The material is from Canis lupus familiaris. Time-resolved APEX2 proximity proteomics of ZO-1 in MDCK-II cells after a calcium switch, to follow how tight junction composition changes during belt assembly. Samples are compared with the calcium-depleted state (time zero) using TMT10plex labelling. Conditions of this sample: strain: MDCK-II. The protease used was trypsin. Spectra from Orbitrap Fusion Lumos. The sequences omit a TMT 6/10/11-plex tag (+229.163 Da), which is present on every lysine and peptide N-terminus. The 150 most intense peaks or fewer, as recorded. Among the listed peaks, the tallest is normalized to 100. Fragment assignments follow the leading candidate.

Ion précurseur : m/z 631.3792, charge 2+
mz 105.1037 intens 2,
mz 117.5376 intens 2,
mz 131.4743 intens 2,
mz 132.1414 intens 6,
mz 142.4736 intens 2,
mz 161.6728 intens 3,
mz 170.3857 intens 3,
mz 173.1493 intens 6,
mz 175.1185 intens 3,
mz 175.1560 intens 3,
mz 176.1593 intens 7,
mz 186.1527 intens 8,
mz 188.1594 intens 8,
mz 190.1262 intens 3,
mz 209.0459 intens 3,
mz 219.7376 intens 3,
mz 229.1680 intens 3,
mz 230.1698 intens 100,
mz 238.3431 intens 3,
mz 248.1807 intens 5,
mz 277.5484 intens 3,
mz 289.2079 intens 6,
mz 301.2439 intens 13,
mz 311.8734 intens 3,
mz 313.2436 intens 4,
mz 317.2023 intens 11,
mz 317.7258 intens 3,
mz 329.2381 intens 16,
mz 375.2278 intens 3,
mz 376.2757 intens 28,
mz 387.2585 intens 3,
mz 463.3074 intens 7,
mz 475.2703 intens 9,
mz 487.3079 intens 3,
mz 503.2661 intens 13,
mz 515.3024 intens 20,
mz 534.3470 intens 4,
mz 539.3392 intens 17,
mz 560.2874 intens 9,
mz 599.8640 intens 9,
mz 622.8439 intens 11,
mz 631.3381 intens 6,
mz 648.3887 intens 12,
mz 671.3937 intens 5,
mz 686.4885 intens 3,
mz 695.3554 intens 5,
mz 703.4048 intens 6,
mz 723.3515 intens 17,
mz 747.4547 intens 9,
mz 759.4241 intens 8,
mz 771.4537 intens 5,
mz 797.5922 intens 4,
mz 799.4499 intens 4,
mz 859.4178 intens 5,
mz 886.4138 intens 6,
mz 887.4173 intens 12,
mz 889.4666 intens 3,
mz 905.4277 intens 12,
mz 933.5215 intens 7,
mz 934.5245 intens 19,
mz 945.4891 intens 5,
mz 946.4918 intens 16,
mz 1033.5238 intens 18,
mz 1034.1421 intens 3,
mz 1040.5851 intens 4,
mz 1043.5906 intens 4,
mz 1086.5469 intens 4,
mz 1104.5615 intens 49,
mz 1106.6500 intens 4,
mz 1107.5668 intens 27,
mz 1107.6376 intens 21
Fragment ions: 230.1698 = tag ion, 301.2439 = a1, 329.2381 = b1, 376.2757 = y1, 463.3074 = y2, 487.3079 = a3, 515.3024 = b3, 648.3887 = y4, 671.3937 = b5, 747.4547 = y5, 771.4537 = a6, 799.4499 = b6, 933.5215 = y7
Ranking:
  VGEVGQSK (almost certain)
Mods: only the fixed ones
Calculated mass: 1260.7443 Da
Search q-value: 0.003
Measured neutral mass: 1260.744 Da